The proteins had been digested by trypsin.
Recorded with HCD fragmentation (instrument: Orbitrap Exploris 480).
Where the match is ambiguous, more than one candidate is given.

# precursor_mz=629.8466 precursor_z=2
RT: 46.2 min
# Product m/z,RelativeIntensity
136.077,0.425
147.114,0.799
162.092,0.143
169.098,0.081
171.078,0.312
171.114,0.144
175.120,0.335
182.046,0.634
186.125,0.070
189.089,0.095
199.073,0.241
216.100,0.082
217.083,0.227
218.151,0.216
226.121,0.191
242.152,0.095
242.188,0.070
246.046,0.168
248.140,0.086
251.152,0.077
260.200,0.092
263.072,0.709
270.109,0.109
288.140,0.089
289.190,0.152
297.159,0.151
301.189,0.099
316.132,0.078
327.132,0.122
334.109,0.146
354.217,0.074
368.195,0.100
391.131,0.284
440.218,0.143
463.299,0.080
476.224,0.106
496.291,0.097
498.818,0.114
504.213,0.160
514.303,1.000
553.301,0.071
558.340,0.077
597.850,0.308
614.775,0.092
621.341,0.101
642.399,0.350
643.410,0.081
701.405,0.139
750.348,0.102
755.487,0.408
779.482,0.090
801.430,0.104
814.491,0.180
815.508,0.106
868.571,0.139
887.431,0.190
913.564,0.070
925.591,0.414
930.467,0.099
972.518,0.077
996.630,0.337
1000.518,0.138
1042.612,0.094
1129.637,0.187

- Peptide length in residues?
  Its length is 12 residues.

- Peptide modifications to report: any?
  Yes, this peptide has oxidation on M2.

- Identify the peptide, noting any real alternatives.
  DM(ox)AGLLKPQAAK
Match confidence: confident, 99%
Close rivals: none in contention

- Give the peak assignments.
  147.114 is y1, 171.114 is internal-GL, 199.073 is b2-CH4SO, 218.151 is y2, 226.121 is internal-PQ, 242.152 is internal-AGL, 242.188 is internal-LK, 263.072 is b2, 270.109 is b3-CH4SO, 289.190 is y3, 297.159 is internal-PQA, 327.132 is b4-CH4SO, 334.109 is b3, 354.217 is internal-KPQ, 368.195 is internal-PQAA, 391.131 is b4, 440.218 is b5-CH4SO, 463.299 is y9^2, 476.224 is a5, 498.818 is y10^2, 504.213 is b5, 514.303 is y5, 553.301 is b6-CH4SO, 597.850 is p-CH4SO^2, 621.341 is p-NH3^2, 642.399 is y6, 755.487 is y7, 868.571 is y8, 925.591 is y9, 996.630 is y10